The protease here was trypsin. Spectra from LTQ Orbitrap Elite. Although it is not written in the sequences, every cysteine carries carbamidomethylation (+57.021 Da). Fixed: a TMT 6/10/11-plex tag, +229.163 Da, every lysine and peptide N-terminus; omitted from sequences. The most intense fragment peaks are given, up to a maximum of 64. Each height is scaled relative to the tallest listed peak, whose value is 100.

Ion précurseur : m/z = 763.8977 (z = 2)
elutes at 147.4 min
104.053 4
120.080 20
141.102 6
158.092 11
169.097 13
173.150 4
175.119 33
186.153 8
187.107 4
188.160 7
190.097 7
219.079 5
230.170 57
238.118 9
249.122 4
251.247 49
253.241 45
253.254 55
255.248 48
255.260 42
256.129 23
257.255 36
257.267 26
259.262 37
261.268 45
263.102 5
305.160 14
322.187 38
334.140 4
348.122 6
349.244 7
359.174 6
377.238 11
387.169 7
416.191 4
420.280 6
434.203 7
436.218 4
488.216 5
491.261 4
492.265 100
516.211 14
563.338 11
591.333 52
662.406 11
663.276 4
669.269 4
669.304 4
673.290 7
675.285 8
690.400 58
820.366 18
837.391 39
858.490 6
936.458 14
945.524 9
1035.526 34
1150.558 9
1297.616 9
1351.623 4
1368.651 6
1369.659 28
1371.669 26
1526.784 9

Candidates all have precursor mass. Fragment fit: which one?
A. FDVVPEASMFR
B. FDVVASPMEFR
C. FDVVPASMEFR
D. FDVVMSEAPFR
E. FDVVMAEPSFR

Best fit: C

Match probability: 99%
Peak annotations:
imm(M) 104.05
imm(F) 120.08
int. PA-CO 141.10
y1-NH3 158.09
int. PA 169.10
y1 175.12
int. SM 219.08
cleaved tag 230.17
int. PAS-H2O 238.12
int. PAS 256.13
y2-NH3 305.16
y2 322.19
int. SME 348.12
a1 349.24
b1 377.24
int. PASM 387.17
y3-NH3 434.20
b2 492.27
int. PASME 516.21
a3 563.34
b3 591.33
a4 662.41
int. PASMEF 663.28
y5 669.30
b4 690.40
y7-NH3 820.37
y7 837.39
b6 858.49
y8 936.46
b7 945.52
y9 1035.53
y10 1150.56
precursor 1526.78